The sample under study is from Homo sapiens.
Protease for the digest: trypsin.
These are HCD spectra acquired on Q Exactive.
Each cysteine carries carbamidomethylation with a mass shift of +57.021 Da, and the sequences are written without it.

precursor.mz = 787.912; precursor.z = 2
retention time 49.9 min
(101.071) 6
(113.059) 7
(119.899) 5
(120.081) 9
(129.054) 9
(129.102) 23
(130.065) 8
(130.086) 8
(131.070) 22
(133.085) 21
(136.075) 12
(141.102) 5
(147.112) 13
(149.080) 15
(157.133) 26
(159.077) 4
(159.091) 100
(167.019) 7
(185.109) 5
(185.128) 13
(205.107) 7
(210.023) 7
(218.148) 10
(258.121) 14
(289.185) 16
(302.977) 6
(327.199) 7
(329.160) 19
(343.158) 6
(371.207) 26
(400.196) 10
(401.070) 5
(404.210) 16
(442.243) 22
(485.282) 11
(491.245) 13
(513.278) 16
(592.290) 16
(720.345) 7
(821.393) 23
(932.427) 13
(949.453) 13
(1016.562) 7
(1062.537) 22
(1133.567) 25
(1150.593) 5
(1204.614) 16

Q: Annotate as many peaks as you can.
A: 159.091 (imm(W)); 157.133 (a(2)); 371.207 (b(3)); 1133.567 (y(11)); 129.102 (y(1)-H2O); 821.393 (y(8)); 442.243 (b(4)); 1062.537 (y(10)); 329.160 (internal WAA); 404.210 (y(4)); 592.290 (y(6)); 289.185 (y(3)); 1204.614 (y(12)); 513.278 (b(5)); 258.121 (internal WA); 949.453 (y(9)); 491.245 (y(5)); 185.128 (b(2)); 147.112 (y(1)); 932.427 (y(9)-NH3); 485.282 (a(5)); 218.148 (y(2)); 130.086 (y(1)-NH3); 720.345 (y(7)); 101.071 (imm(Q))

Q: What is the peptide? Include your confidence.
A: AIWAALQTQTSN(+0.98)AAK (99%)